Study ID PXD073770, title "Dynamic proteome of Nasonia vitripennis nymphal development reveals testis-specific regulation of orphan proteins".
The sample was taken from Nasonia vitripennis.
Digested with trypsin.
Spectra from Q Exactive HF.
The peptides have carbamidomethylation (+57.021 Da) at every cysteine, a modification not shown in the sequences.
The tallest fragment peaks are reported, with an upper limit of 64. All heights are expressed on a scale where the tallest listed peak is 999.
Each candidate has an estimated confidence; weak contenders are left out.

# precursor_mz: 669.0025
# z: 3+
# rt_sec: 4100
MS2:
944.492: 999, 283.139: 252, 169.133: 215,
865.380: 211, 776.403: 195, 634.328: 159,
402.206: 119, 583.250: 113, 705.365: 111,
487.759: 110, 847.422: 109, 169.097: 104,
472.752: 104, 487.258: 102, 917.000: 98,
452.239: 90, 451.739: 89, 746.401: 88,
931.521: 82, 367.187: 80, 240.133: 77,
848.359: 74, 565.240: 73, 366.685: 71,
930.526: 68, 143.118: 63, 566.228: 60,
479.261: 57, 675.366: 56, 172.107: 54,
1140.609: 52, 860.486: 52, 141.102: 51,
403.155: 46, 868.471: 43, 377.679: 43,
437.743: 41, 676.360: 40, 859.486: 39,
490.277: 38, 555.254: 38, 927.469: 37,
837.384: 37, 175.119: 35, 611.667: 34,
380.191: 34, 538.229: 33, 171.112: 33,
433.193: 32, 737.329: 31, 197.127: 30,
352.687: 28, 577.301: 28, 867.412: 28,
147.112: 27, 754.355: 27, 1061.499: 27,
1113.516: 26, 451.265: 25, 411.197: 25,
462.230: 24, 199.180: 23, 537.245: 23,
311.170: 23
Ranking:
#1 QSFGYPGQPVPAAAGSPFAR	99%
Mods: none
Molecular formula: C92H133N25O26
Monoisotopic mass: 2003.9854 Da
Mass error: +0.2 ppm
Explained intensity: 63%
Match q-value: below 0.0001
Protein: Uncharacterized protein (100118785, A0A7M7G1N3)
Taxon: Nasonia vitripennis
Order not shown by the fragments: Q1-Y5, P6-G7, P9-V10, P11-A12, P17-A19
Fragment assignments: 944.492 y10; 283.139 internal PGQ; 169.133 internal PV-CO; 865.380 b8; 776.403 y8; 634.328 y6; 583.250 b5; 705.365 y7; 169.097 internal PA; 472.752 y10 2+; 240.133 internal PAA; 848.359 b8-NH3; 565.240 b5-H2O; 566.228 b5-NH3; 479.261 internal PGQPV; 1140.609 y12; 141.102 internal PA-CO; 403.155 b4-NH3; 490.277 y4; 555.254 a5; 927.469 y10-NH3; 837.384 a8; 175.119 y1; 380.191 y8-NH3 2+; 737.329 b7; 197.127 internal PV; 577.301 y5; 1061.499 b10; 311.170 internal PAAA
Further peaks fit a co-eluting peptide: AVPPIDATHAVAIASVEAAAK (3+), giving 147.112 y1; 171.112 b2; 675.366 y7; 746.401 y8; 859.486 y9; 930.526 y10